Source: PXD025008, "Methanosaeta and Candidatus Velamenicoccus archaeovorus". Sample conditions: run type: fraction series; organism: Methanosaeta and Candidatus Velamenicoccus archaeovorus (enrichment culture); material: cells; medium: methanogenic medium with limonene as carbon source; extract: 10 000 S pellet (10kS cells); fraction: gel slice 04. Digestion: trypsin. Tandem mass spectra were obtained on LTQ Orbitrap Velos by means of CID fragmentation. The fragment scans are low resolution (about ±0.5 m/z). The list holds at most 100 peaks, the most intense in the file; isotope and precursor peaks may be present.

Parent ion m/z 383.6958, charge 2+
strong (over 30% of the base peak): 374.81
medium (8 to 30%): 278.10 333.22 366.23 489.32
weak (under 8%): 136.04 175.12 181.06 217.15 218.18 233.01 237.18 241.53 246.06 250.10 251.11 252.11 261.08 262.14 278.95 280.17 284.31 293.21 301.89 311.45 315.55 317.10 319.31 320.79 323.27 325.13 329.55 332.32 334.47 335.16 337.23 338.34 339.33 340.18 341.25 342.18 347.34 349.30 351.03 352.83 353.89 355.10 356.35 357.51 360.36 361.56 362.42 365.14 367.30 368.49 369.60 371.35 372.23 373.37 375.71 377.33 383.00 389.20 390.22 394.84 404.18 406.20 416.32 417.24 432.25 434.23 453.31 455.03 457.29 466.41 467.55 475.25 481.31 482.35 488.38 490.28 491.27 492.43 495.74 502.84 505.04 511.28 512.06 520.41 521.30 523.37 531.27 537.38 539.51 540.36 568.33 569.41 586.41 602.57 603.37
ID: YNGVASR (0.99)
Modifications: none; Elemental formula: C32H51N11O11; Monoisotopic mass: 765.3770 Da; Precursor mass error: +0.1 ppm; Intensity explained: 62%; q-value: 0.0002; Observed mass: 765.377 Da; Order not fixed by the main ion series: S6-R7
Peak annotations: precursor-18^2 374.81, y5 489.32, y3 333.22, b2 278.10, b4-17 417.24, b4 434.23, y4 432.25, b2-17 261.08, y6 603.37, y2 262.14, b3 335.16, y5+i 490.28